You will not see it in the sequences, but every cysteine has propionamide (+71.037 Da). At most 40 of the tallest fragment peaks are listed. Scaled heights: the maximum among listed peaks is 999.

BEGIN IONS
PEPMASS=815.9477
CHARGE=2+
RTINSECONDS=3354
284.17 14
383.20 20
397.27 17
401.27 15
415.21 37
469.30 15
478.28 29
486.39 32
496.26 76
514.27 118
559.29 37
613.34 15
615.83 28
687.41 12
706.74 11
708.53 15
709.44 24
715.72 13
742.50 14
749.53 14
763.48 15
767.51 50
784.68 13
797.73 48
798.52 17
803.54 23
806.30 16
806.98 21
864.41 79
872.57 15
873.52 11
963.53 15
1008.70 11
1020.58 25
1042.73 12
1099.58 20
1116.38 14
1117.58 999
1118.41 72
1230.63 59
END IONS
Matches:
1. VTSLLPGVTDTELTGK (low)
2. VTSILPGVTDTELTGK (low)
The I/L forms fit the peaks equally well.
Neutral mass: 1629.881 Da
Identified fragments for the first candidate: {"b4-H2O": 383.20, "a5": 486.39, "b5-H2O": 496.26, "b5": 514.27, "y11++": 559.29, "y12++": 615.83, "b8": 767.51, "parent-H2O++": 806.98, "y8": 864.41, "y10": 1020.58, "y11": 1117.58, "y11 isotope": 1118.41, "y12": 1230.63}

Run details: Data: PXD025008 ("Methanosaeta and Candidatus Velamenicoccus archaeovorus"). The sample: run type: fraction series; organism: Methanosaeta and Candidatus Velamenicoccus archaeovorus (enrichment culture); material: cells; medium: methanogenic medium with limonene as carbon source; fraction: gel slice 10. Peptides were generated by digestion with trypsin. These are CID spectra acquired on LTQ Orbitrap Velos. The fragment scans are low resolution (about ±0.5 m/z).